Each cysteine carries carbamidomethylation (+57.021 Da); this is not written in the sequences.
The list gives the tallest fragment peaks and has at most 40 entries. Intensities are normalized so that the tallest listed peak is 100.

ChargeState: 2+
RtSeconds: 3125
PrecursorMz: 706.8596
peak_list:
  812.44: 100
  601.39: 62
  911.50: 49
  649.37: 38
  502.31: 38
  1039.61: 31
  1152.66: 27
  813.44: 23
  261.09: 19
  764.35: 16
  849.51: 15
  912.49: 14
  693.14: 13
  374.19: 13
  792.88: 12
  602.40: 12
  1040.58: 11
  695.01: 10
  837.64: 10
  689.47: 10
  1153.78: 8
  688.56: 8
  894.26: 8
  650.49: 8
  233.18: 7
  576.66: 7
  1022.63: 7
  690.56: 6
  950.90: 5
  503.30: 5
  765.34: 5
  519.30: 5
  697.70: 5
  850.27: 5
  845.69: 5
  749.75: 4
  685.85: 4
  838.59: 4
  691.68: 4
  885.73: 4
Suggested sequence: (+26)-YALQVYPEEFK
Assignment confidence: 90%
Close rivals: none in contention
Mods: an acetaldehyde adduct on the N-terminus
Monoisotopic mass: 1411.7024 Da
Bond coverage: 5 of 10
From protein: Uncharacterized lipoprotein YcdA (ycdA, O34538)
Protein positions: 302-312
Protein's organism: Bacillus subtilis
Neutral mass: 1411.705 Da
Residues whose order the peaks leave open: Y1-A2, P7-K11
Marked peaks: 812.44 y6 | 601.39 b5 | 911.50 y7 | 649.37 y5 | 502.31 b4 | 1039.61 y8 | 1152.66 y9 | 813.44 y6 13C | 261.09 b2 | 764.35 b6 | 912.49 y7 13C | 374.19 b3 | 602.40 b5 13C | 1040.58 y8 13C | 1153.78 y9 13C | 650.49 y5 13C | 233.18 a2 | 1022.63 y8-17 | 503.30 b4 13C | 765.34 b6 13C

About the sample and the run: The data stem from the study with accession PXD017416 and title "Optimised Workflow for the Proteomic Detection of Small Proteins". The sample was obtained from Bacillus subtilis subsp. subtilis str. 168. Conditions of this sample: strain: 168 trp+; material: cells (intracellular proteins); extract: Lys-C digest; method: LTQ Orbitrap Elite, CID. Fragmentation was done with CID. The fragment scans are low resolution (about ±0.5 m/z).